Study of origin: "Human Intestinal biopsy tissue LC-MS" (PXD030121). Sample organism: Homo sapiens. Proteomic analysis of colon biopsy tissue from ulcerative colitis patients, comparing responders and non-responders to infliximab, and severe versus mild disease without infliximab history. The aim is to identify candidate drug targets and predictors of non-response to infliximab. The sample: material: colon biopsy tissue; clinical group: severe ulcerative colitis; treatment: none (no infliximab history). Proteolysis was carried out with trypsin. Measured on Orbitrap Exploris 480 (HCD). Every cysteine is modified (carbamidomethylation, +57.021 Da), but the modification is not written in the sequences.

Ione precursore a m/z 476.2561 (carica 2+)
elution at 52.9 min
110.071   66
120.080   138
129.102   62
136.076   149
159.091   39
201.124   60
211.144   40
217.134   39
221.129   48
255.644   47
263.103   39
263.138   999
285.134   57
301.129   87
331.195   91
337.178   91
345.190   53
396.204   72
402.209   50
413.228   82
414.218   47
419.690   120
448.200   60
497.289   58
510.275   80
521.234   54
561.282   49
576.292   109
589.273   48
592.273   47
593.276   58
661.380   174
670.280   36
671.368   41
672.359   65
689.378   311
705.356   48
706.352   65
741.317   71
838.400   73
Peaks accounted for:
263.14  y2
413.23  b3
576.29  b4
689.38  b5
345.19  b5^2
396.20  b3-17
671.37  b5-18
661.38  a5
211.14  internal LP
285.13  internal FH
301.13  internal HY
448.20  internal FHY
561.28  internal FHYL
110.07  H immonium
120.08  F immonium
136.08  Y immonium
Suggested sequence: KFHYLPF (fair)
Neutral mass: 950.498 Da